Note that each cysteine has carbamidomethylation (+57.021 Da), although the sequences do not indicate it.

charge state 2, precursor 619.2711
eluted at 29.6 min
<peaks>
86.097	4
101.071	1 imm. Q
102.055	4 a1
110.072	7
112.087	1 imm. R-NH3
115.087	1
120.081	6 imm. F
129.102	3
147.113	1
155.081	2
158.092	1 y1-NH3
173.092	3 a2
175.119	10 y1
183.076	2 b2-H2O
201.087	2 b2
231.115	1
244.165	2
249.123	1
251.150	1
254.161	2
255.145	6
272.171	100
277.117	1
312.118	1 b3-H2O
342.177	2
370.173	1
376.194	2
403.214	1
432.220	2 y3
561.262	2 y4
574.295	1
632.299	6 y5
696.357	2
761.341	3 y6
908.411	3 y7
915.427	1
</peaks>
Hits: {"EAEFEAEQER": "almost certain"}
Mods: none
Chemical formula: C51H76N14O22
Theoretical neutral mass: 1236.5259 Da
Error: +1.4 ppm
Matched intensity: 25%
Cleavages seen: 7 of 9
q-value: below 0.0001
Observed mass: 1236.528 Da

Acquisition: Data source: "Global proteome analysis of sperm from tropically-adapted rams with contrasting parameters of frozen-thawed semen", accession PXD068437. Sample from Ovis aries. Label-free shotgun proteomics of sperm from tropically adapted hair rams classified as high or low semen freezability based on the loss of post-thaw motility. Each ram contributed two pooled sperm samples, from odd- and even-numbered collection days, each run in technical duplicate. The aim was to find proteins linked to sperm cryotolerance. The sample: strain: hair sheep. Protease for the digest: trypsin. The instrument was Q Exactive Plus.